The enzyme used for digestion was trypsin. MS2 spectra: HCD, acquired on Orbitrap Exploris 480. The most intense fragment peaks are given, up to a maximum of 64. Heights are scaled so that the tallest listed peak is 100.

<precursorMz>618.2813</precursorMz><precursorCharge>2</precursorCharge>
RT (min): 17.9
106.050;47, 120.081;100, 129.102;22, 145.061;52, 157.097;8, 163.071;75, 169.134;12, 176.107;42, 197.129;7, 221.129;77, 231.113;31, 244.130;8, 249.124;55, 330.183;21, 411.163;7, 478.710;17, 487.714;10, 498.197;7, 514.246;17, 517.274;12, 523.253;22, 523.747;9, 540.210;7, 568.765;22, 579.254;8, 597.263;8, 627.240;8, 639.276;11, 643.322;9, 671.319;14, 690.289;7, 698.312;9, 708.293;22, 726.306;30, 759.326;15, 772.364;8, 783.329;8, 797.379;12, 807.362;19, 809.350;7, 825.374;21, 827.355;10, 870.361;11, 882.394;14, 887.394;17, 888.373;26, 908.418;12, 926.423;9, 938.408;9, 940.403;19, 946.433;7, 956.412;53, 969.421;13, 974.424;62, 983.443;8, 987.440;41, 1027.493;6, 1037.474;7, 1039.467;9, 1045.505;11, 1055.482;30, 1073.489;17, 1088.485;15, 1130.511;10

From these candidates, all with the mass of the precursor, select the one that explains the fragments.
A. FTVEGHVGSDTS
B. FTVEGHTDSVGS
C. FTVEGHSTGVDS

B fits best. Compare the matched b and y ions: 8 for A, 14 for B and 8 for C.

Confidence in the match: 0.99
Peak assignments:
106.050: y1
163.071: y2
759.326: y8
888.373: y9
987.440: y10
1088.485: y11
249.124: b2
671.319: b6
772.364: b7
887.394: b8
974.424: b9
487.714: b9^2
1073.489: b10
1130.511: b11
145.061: y2-18
244.130: y3-18
870.361: y9-18
969.421: y10-18
231.113: b2-18
330.183: b3-18
956.412: b9-18
478.710: b9-18^2
1055.482: b10-18
221.129: a2
643.322: a6
946.433: a9
129.102: int. VG-28
157.097: int. VG
411.163: int. GHTD
120.081: F immonium